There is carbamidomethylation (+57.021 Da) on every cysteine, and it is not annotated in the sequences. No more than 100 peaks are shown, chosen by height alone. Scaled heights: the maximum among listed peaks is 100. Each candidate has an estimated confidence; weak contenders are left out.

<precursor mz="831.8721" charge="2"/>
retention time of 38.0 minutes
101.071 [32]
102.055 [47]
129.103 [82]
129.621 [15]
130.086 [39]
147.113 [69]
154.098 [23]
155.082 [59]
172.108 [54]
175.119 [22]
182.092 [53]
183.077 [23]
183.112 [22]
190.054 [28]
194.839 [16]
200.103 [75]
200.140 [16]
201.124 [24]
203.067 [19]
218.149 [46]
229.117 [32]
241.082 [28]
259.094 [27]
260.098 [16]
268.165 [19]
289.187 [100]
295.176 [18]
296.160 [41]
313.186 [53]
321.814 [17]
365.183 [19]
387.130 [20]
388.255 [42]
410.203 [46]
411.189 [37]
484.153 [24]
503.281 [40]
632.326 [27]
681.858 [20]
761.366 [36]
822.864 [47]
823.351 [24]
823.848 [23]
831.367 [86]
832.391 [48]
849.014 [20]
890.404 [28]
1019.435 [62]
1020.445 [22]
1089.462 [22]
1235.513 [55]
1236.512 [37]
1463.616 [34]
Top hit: QALDSEEEEEDVAAK (near certain)
PTMs: none | Chemical formula: C67H107N17O32 | Share of listed intensity explained: 74% | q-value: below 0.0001 | Protein's organism: Homo sapiens | Residues the ladder does not order: Q1-A2, S5-E6
Interpreted peaks:
- 289.187: y3
- 129.103: y1-H2O
- 200.103: b2
- 147.113: y1
- 1019.435: y9
- 1235.513: y11
- 172.108: a2
- 313.186: b3
- 182.092: b2-H2O
- 102.055: imm(E)
- 822.864: parent-H2O²⁺
- 218.149: y2
- 410.203: b4-H2O
- 388.255: y4
- 296.160: b3-NH3
- 503.281: y5
- 130.086: y1-NH3
- 411.189: b4-NH3
- 1236.512: y11 isotope
- 761.366: y7
- 1463.616: y13
- 101.071: a1
- 229.117: int LD
- 241.082: int EE-H2O
- 890.404: y8
- 632.326: y6
- 259.094: int EE
- 823.351: parent-NH3²⁺
- 201.124: y2-NH3
- 823.848: parent-NH3²⁺ isotope
- 183.077: b2-NH3
- 1020.445: y9 isotope
- 203.067: int DS
- 295.176: b3-H2O
- 200.140: y2-H2O

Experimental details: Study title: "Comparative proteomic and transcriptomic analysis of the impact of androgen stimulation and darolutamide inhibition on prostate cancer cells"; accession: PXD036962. The sample originates from Homo sapiens. Sample conditions: strain: VCaP; material: prostate cancer cell line. The protease here was trypsin. How were the spectra acquired? On Q Exactive Plus, using HCD.